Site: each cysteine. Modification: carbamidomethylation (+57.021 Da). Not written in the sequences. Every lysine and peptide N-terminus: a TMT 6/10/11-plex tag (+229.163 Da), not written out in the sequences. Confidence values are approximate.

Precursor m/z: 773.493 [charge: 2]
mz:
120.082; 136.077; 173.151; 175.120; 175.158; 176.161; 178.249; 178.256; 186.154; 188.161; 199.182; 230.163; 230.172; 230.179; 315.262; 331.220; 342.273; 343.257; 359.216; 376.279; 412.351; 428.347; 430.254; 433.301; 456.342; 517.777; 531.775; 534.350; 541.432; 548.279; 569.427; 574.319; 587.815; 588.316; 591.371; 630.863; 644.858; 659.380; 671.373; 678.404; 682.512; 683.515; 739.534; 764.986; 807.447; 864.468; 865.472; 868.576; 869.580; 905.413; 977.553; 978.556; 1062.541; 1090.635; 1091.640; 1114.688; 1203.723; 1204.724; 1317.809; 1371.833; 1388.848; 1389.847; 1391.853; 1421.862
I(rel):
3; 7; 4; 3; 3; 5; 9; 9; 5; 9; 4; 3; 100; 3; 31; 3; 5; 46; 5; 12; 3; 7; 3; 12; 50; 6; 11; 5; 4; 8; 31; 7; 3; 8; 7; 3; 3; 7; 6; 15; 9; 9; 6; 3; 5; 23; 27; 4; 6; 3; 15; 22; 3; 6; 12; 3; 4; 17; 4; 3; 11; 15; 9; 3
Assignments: 230.172 (tag ion); 315.262 (a1); 343.257 (b1); 376.279 (y1); 428.347 (a2); 433.301 (y2); 456.342 (b2); 534.350 (y3); 541.432 (a3); 569.427 (b3); 591.371 (y4); 678.404 (y5); 682.512 (b4); 739.534 (b5); 807.447 (y6); 864.468 (y7); 868.576 (b6); 977.553 (y8); 1090.635 (y9); 1203.723 (y10)
Peptide call: ILLLGESGTGK
Confidence: favoured
Alternative assignments: ILILGESGTGK (outside chance); ILLIGESGTGK (outside chance); LLLLGESGTGK (outside chance)
The I/L forms fit the peaks equally well.
Neutral mass: 1544.971 Da

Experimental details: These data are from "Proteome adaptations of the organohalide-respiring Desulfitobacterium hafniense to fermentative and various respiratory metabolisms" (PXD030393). Origin (species): Desulfitobacterium hafniense DCB-2. The sample: strain: DCB-2; material: cells; extract: OFF-Gel peptide fraction; fraction: 07. Protein cleavage by trypsin. Spectra were acquired by HCD fragmentation; the instrument was Orbitrap Fusion Lumos.